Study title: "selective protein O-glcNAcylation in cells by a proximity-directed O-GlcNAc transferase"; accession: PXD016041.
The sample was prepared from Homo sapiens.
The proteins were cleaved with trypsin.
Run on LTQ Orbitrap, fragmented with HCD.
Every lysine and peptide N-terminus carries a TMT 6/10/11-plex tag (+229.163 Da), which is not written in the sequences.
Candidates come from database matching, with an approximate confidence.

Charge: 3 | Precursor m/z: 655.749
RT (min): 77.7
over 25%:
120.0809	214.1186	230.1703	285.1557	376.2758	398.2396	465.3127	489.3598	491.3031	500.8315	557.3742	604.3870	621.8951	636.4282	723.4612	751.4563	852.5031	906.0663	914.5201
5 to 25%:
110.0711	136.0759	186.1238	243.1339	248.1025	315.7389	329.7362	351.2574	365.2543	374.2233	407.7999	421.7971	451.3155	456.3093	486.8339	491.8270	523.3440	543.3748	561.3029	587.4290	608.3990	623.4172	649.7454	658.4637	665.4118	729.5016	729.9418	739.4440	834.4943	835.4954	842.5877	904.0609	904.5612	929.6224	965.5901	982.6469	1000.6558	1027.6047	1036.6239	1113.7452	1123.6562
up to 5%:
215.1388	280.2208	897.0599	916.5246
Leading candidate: KAALSALESFLK
Confidence: near certain
Mods: only the fixed ones; Formula: C83[13C]12H160N17[15N]3O23; Explained intensity: 57%; Bonds covered: 11 of 11; Species: Homo sapiens; Residues the ladder does not order: none
What each peak is: [(376.28, "y1 +K"), (489.36, "y2 +L"), (636.43, "y3 +F"), (723.46, "y4 +S"), (852.50, "y5 +E"), (965.59, "y6 +L"), (1036.62, "y7 +A"), (1123.66, "y8 +S"), (587.43, "b1 +K"), (658.46, "b2 +A"), (329.74, "b2(2+)"), (729.50, "b3 +A"), (365.25, "b3(2+)"), (842.59, "b4 +L"), (421.80, "b4(2+)"), (929.62, "b5 +S"), (465.31, "b5(2+)"), (1000.66, "b6 +A"), (500.83, "b6(2+)"), (1113.75, "b7 +L"), (557.37, "b7(2+)"), (621.90, "b8(2+) +E"), (665.41, "b9(2+) +S"), (834.49, "y5-18"), (456.31, "b5-18(2+)"), (982.65, "b6-18"), (491.83, "b6-18(2+)"), (729.94, "b10-18(2+)"), (649.75, "precursor-18(3+)"), (215.14, "int(LE-28)"), (243.13, "int(LE)"), (120.08, "imm(F)"), (230.17, "whole tag"), (835.50, "y5-18 isotope")]